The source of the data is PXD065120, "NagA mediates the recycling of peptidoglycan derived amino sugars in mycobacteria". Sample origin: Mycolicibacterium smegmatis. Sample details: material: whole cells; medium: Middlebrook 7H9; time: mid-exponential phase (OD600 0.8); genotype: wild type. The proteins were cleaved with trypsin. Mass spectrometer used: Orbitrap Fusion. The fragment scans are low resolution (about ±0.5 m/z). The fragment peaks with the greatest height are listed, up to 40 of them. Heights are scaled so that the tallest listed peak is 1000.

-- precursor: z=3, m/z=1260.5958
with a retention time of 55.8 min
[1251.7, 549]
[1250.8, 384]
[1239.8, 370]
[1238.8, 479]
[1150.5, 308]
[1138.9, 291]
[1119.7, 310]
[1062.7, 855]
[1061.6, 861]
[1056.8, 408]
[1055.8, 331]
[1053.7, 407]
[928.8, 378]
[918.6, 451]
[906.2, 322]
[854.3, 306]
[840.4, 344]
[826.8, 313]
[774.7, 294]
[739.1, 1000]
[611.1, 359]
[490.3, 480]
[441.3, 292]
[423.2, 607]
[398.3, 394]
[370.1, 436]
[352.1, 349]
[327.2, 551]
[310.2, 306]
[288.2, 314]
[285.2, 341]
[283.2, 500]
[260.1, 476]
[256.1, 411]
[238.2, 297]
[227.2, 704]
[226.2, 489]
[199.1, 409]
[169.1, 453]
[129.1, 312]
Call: IDPETGEVREPAATPQGSAPASAAPETGGDSDEVTELK
Match confidence: 60%
Precursor neutral mass: 3778.766 Da
Annotation:
mz,ion
260.1,y2
490.3,y4
1250.8,y12
739.1,y14++
774.7,y15++
1056.8,y32+++
918.6,b18++
129.1,y1-H2O